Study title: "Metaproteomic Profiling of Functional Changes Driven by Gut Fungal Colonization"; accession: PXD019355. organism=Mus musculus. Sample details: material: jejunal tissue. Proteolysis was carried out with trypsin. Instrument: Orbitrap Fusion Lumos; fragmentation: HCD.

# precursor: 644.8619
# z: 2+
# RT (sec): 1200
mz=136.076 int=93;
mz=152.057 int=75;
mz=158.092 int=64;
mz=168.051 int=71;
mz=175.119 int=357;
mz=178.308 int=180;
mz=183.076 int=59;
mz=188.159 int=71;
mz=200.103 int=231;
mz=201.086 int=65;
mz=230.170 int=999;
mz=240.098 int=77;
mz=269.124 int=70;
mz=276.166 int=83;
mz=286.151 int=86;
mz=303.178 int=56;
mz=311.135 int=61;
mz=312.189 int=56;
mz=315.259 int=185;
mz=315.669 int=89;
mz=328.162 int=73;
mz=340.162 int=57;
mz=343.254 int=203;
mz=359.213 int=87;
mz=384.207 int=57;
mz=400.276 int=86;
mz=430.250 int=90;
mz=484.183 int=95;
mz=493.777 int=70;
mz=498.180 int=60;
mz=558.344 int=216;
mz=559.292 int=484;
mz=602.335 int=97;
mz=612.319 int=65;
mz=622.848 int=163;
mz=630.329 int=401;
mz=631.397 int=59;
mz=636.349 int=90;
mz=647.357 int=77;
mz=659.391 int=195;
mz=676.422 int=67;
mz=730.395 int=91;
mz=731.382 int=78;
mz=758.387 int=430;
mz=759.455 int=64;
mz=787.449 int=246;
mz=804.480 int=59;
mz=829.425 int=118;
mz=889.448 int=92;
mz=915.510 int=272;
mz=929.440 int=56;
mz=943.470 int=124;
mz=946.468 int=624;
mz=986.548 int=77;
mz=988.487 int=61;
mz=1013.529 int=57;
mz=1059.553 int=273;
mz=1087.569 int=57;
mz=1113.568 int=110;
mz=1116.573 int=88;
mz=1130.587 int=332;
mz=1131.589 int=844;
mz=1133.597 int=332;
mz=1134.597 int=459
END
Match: [TMT6plex]-IGGTTQQAQR, 0.99
Elemental formula: C50[13C]4H94N17[15N]O18
Calculated mass: 1287.7098 Da
Precursor error: -0.4 ppm
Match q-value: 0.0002
From protein: Carboxylesterase 1F (Ces1f, Q91WU0)
Protein's organism: Mus musculus
Measured neutral mass: 1287.709 Da
Cleavage: one end was not made by the enzyme
Peak annotations: 158.092: y1-17, 175.119: y1, 230.170: cleaved tag, 286.151: y2-17, 303.178: y2, 315.259: a1, 315.669: y5(2+), 328.162: internal QQA, 343.254: b1, 400.276: b2, 558.344: b4, 630.329: y5, 631.397: a5, 636.349: parent-17(2+), 659.391: b5, 731.382: y6, 759.455: a6, 787.449: b6, 889.448: y8, 915.510: b7, 929.440: y9-17, 946.468: y9, 986.548: b8